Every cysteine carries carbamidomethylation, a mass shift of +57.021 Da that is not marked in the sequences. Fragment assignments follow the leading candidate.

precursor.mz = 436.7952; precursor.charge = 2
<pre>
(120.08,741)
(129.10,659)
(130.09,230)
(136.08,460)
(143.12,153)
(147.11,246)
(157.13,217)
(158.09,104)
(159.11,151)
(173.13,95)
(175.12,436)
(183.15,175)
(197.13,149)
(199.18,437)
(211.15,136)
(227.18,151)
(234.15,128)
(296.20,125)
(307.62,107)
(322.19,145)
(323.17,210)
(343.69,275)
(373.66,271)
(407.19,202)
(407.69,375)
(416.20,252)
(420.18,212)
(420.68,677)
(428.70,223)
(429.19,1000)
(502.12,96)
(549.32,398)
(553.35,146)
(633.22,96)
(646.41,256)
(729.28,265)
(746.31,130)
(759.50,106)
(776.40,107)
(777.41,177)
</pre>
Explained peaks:
ion	m/z
y1	147.11
y2	234.15
y6	646.41
y7	759.50
b2	227.18
y1-H2O	129.10
y1-NH3	130.09
a2	199.18
ID: ILLSIVSK
Confidence: 90%
Elemental formula: C41H77N9O11 | Calculated mass: 871.5743 Da | Error: +1.8 ppm | Matched intensity: 21% | Cleavages seen: 4 of 7 | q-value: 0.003 | Measured neutral mass: 871.576 Da

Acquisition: The sample was obtained from Sporothrix sp. Cleaved with trypsin. Run on Orbitrap Exploris 480, fragmented with HCD.